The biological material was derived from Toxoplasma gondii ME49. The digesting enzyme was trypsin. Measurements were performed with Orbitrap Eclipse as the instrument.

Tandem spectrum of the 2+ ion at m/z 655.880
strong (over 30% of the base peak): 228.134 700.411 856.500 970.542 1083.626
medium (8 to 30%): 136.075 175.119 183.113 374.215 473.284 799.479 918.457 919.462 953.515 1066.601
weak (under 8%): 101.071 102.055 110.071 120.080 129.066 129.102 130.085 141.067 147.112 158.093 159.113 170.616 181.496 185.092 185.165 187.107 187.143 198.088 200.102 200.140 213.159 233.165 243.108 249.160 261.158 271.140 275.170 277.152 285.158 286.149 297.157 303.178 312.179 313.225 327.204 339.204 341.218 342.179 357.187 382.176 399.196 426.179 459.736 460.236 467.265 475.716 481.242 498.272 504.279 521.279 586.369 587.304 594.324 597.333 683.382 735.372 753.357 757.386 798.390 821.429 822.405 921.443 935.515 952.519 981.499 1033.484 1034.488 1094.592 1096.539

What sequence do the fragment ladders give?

With m/z 655.880 and charge 2+, the precursor has a neutral mass of 1309.745 Da.

The y ions, taken from the C-terminus, build up from water plus a proton (19.018):
y1 175.119: +156.101 = R
y2 303.178: +128.059 = Q
y3 374.215: +71.037 = A
y4 473.284: +99.069 = V
y5 586.369: +113.085 = L/I
y6 700.411: +114.042 = N
y7 799.479: +99.068 = V
y8 856.500: +57.021 = G
y9 970.542: +114.042 = N
y10 1083.626: +113.084 = L/I
MH+ exceeds the last y ion by 227.13, corresponding to a gap consistent with A + R, or L/I + N, or Q + V

Here is the b series, read from the N-terminus and starting from a proton (1.007):
b ion 129.066: +128.059 = a gap consistent with Q, or A + G
b ion 228.134: +99.068 = V
b ion 341.218: +113.084 = L/I

These singly charged ions give only part of the sequence: (128.059 Da)VLNGVNLVAQR. L = Leu or Ile.

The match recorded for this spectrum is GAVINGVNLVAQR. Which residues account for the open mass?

The gap of 128.059 is GA, calculated 128.059.
Its calculated mass is 1309.747 Da, and the precursor gives 1309.745.

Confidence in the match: 99%
Fragment matches: 101.071 is a2 | 129.066 is b2 | 158.093 is y1-NH3 | 175.119 is y1 | 185.165 is internal VI-CO | 200.102 is internal AQ | 200.140 is a3 | 213.159 is internal VI | 228.134 is b3 | 271.140 is internal NGV | 285.158 is internal ING | 286.149 is y2-NH3 | 303.178 is y2 | 313.225 is a4 | 327.204 is internal VIN | 341.218 is b4 | 357.187 is y3-NH3 | 374.215 is y3 | 473.284 is y4 | 586.369 is y5 | 594.324 is b7-NH3 | 683.382 is y6-NH3 | 700.411 is y6 | 799.479 is y7 | 856.500 is y8 | 953.515 is y9-NH3 | 970.542 is y9 | 1066.601 is y10-NH3 | 1083.626 is y10